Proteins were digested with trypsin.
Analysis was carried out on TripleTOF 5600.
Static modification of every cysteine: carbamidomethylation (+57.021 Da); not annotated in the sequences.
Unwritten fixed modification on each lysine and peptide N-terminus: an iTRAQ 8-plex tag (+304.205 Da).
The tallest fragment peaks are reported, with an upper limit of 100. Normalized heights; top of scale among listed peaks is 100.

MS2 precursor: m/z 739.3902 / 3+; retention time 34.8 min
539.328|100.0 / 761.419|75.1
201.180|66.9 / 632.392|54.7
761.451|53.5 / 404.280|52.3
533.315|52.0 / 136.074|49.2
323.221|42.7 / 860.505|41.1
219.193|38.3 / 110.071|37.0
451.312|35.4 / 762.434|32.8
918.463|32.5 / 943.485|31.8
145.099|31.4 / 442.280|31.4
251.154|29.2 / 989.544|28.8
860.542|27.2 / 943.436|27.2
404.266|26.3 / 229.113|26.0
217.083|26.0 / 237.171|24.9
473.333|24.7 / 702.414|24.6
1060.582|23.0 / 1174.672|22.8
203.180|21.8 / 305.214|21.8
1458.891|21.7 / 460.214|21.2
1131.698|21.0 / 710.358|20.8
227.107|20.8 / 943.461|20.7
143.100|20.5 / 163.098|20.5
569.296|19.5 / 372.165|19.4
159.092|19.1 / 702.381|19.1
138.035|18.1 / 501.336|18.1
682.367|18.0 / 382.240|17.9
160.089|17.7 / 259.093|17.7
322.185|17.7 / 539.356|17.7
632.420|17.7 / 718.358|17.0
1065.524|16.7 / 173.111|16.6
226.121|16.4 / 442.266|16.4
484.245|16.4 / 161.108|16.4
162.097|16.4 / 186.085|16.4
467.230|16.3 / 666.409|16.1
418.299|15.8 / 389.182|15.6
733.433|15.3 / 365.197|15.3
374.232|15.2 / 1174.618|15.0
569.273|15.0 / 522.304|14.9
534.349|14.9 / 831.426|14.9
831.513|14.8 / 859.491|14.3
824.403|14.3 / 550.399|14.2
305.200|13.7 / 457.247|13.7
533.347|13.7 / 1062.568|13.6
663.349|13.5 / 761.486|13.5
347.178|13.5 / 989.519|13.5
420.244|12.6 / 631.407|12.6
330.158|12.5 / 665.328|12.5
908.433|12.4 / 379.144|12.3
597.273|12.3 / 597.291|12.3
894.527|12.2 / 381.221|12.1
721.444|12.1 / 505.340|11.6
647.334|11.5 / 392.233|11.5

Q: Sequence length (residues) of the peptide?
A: Its length is 17 residues.

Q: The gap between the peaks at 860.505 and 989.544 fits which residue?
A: The gap is 129.039, which matches glutamate (E), residue mass 129.043.

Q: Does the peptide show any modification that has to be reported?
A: No modifications to list.

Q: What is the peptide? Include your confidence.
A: {"VEVEVEANVPQYAHLNT": 0.99}

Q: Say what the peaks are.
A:
y4: 484.245
y6: 718.358
y8: 943.461
b1: 404.280
b2: 533.315
b3: 632.392
b5: 860.505
b6: 989.544
b7: 1060.582
b8: 1174.618
y2-NH3: 217.083
y4-NH3: 467.230
H immonium: 110.071
Y immonium: 136.074
intact tag: 305.214